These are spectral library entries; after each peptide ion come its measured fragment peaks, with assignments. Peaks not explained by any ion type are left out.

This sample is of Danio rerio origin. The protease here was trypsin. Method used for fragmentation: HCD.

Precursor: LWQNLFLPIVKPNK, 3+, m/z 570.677
159.092 25 imm W
183.150 23 internal LP-CO
200.140 6 internal NL-CO
211.145 24 internal LP
212.104 4 internal PN
213.160 4 internal IV
228.136 8 internal NL
228.171 18 internal VK
243.110 15 internal QN
261.160 7 y2
272.177 26 a2
300.171 17 b2
310.213 23 internal PIV
315.147 9 internal WQ
340.198 4 y3-H2O
349.732 5 y6++
356.195 13 internal QNL
358.209 43 y3
375.204 13 internal NLF
398.259 41 y7++
423.298 4 internal LPIV
429.188 5 internal WQN
438.309 14 internal PIVK
454.802 6 y8++
486.305 19 y4
503.262 5 internal QNLF
514.278 4 a4
525.247 4 b4-NH3
542.273 16 b4
585.374 17 y5
638.329 5 b5-NH3
655.357 14 b5
698.459 10 y6
785.404 7 b6-NH3
795.511 100 y7
802.428 5 b6
908.599 13 y8
1055.671 10 y9
1282.802 4 y11
Assignment confidence: 0.99

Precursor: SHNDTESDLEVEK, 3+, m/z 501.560
175.072 11 internal SD-CO
197.104 12 a2
201.124 34 internal DL-CO
203.067 16 internal SD
215.139 10 internal LE-CO
225.099 100 b2
229.119 25 internal DL
243.135 28 internal LE
252.109 5 internal HN
258.146 47 y2-H2O
269.107 12 b5-H2O++
276.156 47 y2
278.112 8 b5++
316.151 11 internal SDL
321.132 5 b3-H2O
333.629 15 b6-H2O++
339.142 21 b3
342.204 6 internal LEV
358.162 19 internal DLE
367.137 5 internal HND
375.225 53 y3
445.194 22 internal ESDL
454.169 51 b4
486.258 28 y4-H2O
504.268 63 y4
527.220 5 a5
537.207 57 b5-H2O
555.217 45 b5
617.352 58 y5
666.250 16 b6-H2O
684.260 28 b6
732.380 39 y6
753.281 7 b7-H2O
801.401 8 y7-H2O
819.412 64 y7
868.310 13 b8-H2O
886.319 21 b8
930.448 7 y8-H2O
948.455 6 y8
Assignment confidence: 0.99

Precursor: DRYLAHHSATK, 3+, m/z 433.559
136.077 4 imm Y
147.113 37 y1
159.077 3 internal SA
225.098 19 internal HS
230.151 9 y2-H2O
248.162 18 y2
255.110 8 b2-NH3
263.143 12 y5-H2O++
272.134 6 b2
272.151 23 y5++
296.136 10 internal HSA
319.199 4 y3
340.679 9 y6++
378.693 7 b6++
397.184 4 internal HSAT
406.230 20 y4
427.559 5 prec-H2O+++
427.889 8 prec-H2O+++ iso1
435.200 9 b3
447.224 22 b7++
481.734 23 b8-H2O++
490.740 32 b8++
517.253 13 b9-H2O++
520.291 6 a4
525.278 4 y5-H2O
526.260 12 b9++
543.288 24 y5
548.284 14 b4
567.776 20 b10-H2O++
591.327 21 a5
619.321 53 b5
728.386 37 a6
739.359 7 b6-NH3
756.381 100 b6
Assignment confidence: 0.99

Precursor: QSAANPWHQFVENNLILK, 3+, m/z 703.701
186.088 21 internal AN
188.104 40 a2
198.088 33 b2-H2O
199.072 21 b2-NH3
216.099 29 b2
242.187 22 y2-H2O
260.198 100 y2
266.125 30 internal HQ
270.109 40 b3-NH3
341.148 38 b4-NH3
373.284 37 y3
421.202 32 internal PWH
454.206 56 b5-H2O
501.732 50 b9-H2O++
549.258 25 internal PWHQ
624.801 32 b11-H2O++
677.883 49 y11++
678.381 62 y11++ iso1
697.701 21 prec-H2O+++
714.455 36 y6
737.341 39 b7-H2O
746.349 28 b13-H2O++
803.368 72 b14-H2O++
819.447 58 y13++
843.496 40 y7
859.901 22 b15-H2O++
874.398 20 b8-H2O
942.566 57 y8
1089.633 61 y9
1200.674 26 y10-NH3
1217.699 47 y10
1354.757 31 y11
Assignment confidence: 0.99

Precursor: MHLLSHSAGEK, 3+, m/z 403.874
129.103 65 y1-H2O
130.087 54 y1-NH3
131.082 7 internal SA-CO
147.113 45 y1
159.077 10 internal SA
187.072 10 internal GE
201.124 7 internal LS
223.156 38 internal HL-CO
225.099 21 internal SH
241.113 25 a2
251.151 37 internal HL
258.146 16 y2-H2O
269.108 100 b2
294.121 6 internal SHS-H2O
312.133 6 internal SHS
314.657 23 y6++
333.178 21 y3
338.182 15 internal LSH
349.168 13 y7-H2O++
358.173 28 y7++
360.194 40 y10+++
382.193 28 b3
405.710 8 y8-H2O++
414.716 14 y8++
467.734 10 b9++
471.258 13 y9++
491.247 68 y5
539.789 10 y10++
564.302 7 b5-H2O
610.297 7 y6-H2O
628.309 17 y6
697.331 10 y7-H2O
715.341 44 y7
810.410 9 y8-H2O
828.425 23 y8
Assignment confidence: 0.99